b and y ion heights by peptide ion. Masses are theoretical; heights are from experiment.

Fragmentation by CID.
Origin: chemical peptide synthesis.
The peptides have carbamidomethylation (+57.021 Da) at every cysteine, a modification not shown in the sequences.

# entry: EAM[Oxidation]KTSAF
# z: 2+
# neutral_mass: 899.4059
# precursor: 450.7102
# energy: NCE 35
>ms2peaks
#1 mz:166.09 ab:100.00 y1
#2 mz:201.09 ab:17.24 b2
#3 mz:237.12 ab:27.59 y2
#4 mz:324.16 ab:13.79 y3
#5 mz:350.67 ab:44.82 y6++
#6 mz:368.17 ab:6.90 b7++
#7 mz:386.19 ab:3.45 y7++
#8 mz:425.20 ab:20.69 y4
#9 mz:553.30 ab:44.82 y5
#10 mz:700.33 ab:55.18 y6
#11 mz:735.33 ab:17.24 b7
//

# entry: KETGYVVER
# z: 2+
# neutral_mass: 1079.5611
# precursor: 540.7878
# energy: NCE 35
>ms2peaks
#1 mz:175.12 ab:7.00 y1
#2 mz:251.65 ab:1.00 y4++
#3 mz:258.14 ab:9.00 b2
#4 mz:304.16 ab:5.00 y2
#5 mz:359.19 ab:5.00 b3
#6 mz:389.21 ab:1.00 b7++
#7 mz:403.23 ab:12.00 y3
#8 mz:412.22 ab:9.00 y7++
#9 mz:416.21 ab:4.00 b4
#10 mz:453.73 ab:3.00 b8++
#11 mz:476.74 ab:6.00 y8++
#12 mz:502.30 ab:24.00 y4
#13 mz:579.28 ab:5.00 b5
#14 mz:665.36 ab:11.00 y5
#15 mz:678.35 ab:7.00 b6
#16 mz:722.38 ab:26.00 y6
#17 mz:777.41 ab:3.00 b7
#18 mz:823.43 ab:100.00 y7
#19 mz:906.46 ab:8.00 b8
#20 mz:952.47 ab:79.00 y8
//

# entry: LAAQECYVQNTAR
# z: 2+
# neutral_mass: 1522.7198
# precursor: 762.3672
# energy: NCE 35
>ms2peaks
#1 mz:246.16 ab:7.00 y2
#2 mz:256.17 ab:3.00 b3
#3 mz:347.20 ab:15.00 y3
#4 mz:384.22 ab:11.00 b4
#5 mz:426.22 ab:1.00 y7++
#6 mz:461.25 ab:56.98 y4
#7 mz:506.24 ab:2.00 y8++
#8 mz:513.27 ab:14.00 b5
#9 mz:570.76 ab:3.00 y9++
#10 mz:589.31 ab:100.00 y5
#11 mz:634.79 ab:35.01 y10++
#12 mz:670.31 ab:89.99 y11++
#13 mz:673.30 ab:12.00 b6
#14 mz:688.37 ab:56.98 y6
#15 mz:705.83 ab:11.00 y12++
#16 mz:836.36 ab:17.00 b7
#17 mz:851.44 ab:49.00 y7
#18 mz:935.43 ab:42.99 b8
#19 mz:1011.47 ab:93.99 y8
#20 mz:1063.49 ab:29.00 b9
#21 mz:1140.51 ab:74.02 y9
#22 mz:1177.53 ab:10.00 b10
#23 mz:1268.57 ab:7.00 y10
#24 mz:1278.58 ab:8.00 b11
#25 mz:1339.61 ab:5.00 y11
#26 mz:1349.62 ab:7.00 b12
//

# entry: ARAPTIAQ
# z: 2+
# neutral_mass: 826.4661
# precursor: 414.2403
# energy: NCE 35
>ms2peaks
#1 mz:147.08 ab:37.01 y1
#2 mz:218.11 ab:33.01 y2
#3 mz:228.15 ab:3.00 b2
#4 mz:299.18 ab:3.00 b3
#5 mz:305.69 ab:1.00 b6++
#6 mz:331.20 ab:4.00 y3
#7 mz:341.21 ab:17.00 b7++
#8 mz:396.24 ab:56.98 b4
#9 mz:432.25 ab:2.00 y4
#10 mz:497.28 ab:5.00 b5
#11 mz:529.30 ab:3.00 y5
#12 mz:600.34 ab:4.00 y6
#13 mz:610.37 ab:50.00 b6
#14 mz:681.40 ab:100.00 b7
//

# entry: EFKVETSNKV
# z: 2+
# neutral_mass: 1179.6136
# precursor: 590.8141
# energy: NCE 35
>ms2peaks
#1 mz:246.18 ab:8.70 y2
#2 mz:277.12 ab:2.90 b2
#3 mz:360.22 ab:4.35 y3
#4 mz:388.71 ab:1.45 y7++
#5 mz:405.21 ab:4.35 b3
#6 mz:411.21 ab:1.45 b7++
#7 mz:447.26 ab:13.05 y4
#8 mz:452.76 ab:36.23 y8++
#9 mz:468.23 ab:13.05 b8++
#10 mz:504.28 ab:23.19 b4
#11 mz:526.29 ab:100.00 y9++
#12 mz:532.27 ab:66.65 b9++
#13 mz:548.30 ab:34.79 y5
#14 mz:633.32 ab:11.60 b5
#15 mz:677.35 ab:53.61 y6
#16 mz:734.37 ab:5.80 b6
#17 mz:776.41 ab:44.92 y7
#18 mz:821.40 ab:4.35 b7
#19 mz:904.51 ab:11.60 y8
#20 mz:935.45 ab:10.14 b8
#21 mz:1063.54 ab:2.90 b9
//

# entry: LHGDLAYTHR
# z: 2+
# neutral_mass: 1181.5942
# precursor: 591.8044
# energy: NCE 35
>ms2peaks
#1 mz:175.12 ab:1.00 y1
#2 mz:251.15 ab:34.01 b2
#3 mz:308.17 ab:3.00 b3
#4 mz:312.18 ab:3.00 y2
#5 mz:413.23 ab:8.00 y3
#6 mz:423.20 ab:8.00 b4
#7 mz:466.73 ab:3.00 y8++
#8 mz:535.26 ab:68.99 y9++
#9 mz:536.28 ab:14.00 b5
#10 mz:576.29 ab:16.00 y4
#11 mz:607.32 ab:8.00 b6
#12 mz:647.33 ab:18.01 y5
#13 mz:760.41 ab:18.01 y6
#14 mz:770.38 ab:7.00 b7
#15 mz:871.43 ab:2.00 b8
#16 mz:875.44 ab:9.00 y7
#17 mz:932.46 ab:100.00 y8
#18 mz:1008.49 ab:5.00 b9
//

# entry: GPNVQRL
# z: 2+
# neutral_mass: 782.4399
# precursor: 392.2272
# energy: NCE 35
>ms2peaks
#1 mz:132.10 ab:5.00 y1
#2 mz:155.08 ab:11.00 b2
#3 mz:269.12 ab:8.00 b3
#4 mz:288.20 ab:28.00 y2
#5 mz:315.19 ab:11.00 y5++
#6 mz:326.68 ab:23.00 b6++
#7 mz:363.72 ab:24.00 y6++
#8 mz:368.19 ab:35.01 b4
#9 mz:416.26 ab:100.00 y3
#10 mz:496.25 ab:5.00 b5
#11 mz:515.33 ab:48.00 y4
#12 mz:629.37 ab:43.99 y5
#13 mz:652.35 ab:5.00 b6
//

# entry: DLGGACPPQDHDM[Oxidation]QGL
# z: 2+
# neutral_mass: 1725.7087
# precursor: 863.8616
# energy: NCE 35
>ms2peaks
#1 mz:317.18 ab:2.00 y3
#2 mz:343.16 ab:1.00 b4
#3 mz:414.20 ab:8.00 b5
#4 mz:464.22 ab:1.00 y4
#5 mz:528.72 ab:3.00 y9++
#6 mz:574.23 ab:27.00 b6
#7 mz:574.74 ab:4.00 b11++
#8 mz:577.25 ab:7.00 y10++
#9 mz:657.27 ab:11.00 y11++
#10 mz:671.28 ab:2.00 b7
#11 mz:692.78 ab:3.00 y12++
#12 mz:705.77 ab:2.00 b13++
#13 mz:716.30 ab:4.00 y6
#14 mz:721.30 ab:8.00 y13++
#15 mz:749.81 ab:39.99 y14++
#16 mz:769.80 ab:17.00 b14++
#17 mz:798.31 ab:13.00 b15++
#18 mz:806.35 ab:4.00 y15++
#19 mz:831.33 ab:11.00 y7
#20 mz:896.39 ab:2.00 b9
#21 mz:1011.42 ab:1.00 b10
#22 mz:1056.44 ab:5.00 y9
#23 mz:1153.49 ab:100.00 y10
#24 mz:1263.51 ab:2.00 b12
#25 mz:1313.52 ab:12.00 y11
#26 mz:1410.54 ab:5.00 b13
//

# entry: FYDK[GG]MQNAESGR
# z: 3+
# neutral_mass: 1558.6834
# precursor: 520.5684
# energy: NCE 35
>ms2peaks
#1 mz:175.12 ab:2.00 y1
#2 mz:232.14 ab:4.00 y2
#3 mz:260.13 ab:3.00 y5++
#4 mz:311.14 ab:26.00 b2
#5 mz:317.15 ab:6.00 y6++
#6 mz:319.17 ab:36.01 y3
#7 mz:334.66 ab:2.00 b4++
#8 mz:381.18 ab:11.00 y7++
#9 mz:400.18 ab:3.00 b5++
#10 mz:426.17 ab:15.00 b3
#11 mz:446.70 ab:13.00 y8++
#12 mz:448.22 ab:77.98 y4
#13 mz:464.21 ab:29.00 b6++
#14 mz:556.75 ab:22.00 b8++
#15 mz:567.77 ab:21.00 y9++
#16 mz:621.27 ab:7.00 b9++
#17 mz:625.28 ab:100.00 y10++
#18 mz:633.30 ab:35.01 y6
#19 mz:664.78 ab:2.00 b10++
#20 mz:668.30 ab:8.00 b4
#21 mz:706.81 ab:12.00 y11++
#22 mz:761.35 ab:4.00 y7
#23 mz:799.34 ab:11.00 b5
#24 mz:892.39 ab:2.00 y8
#25 mz:927.40 ab:7.00 b6
//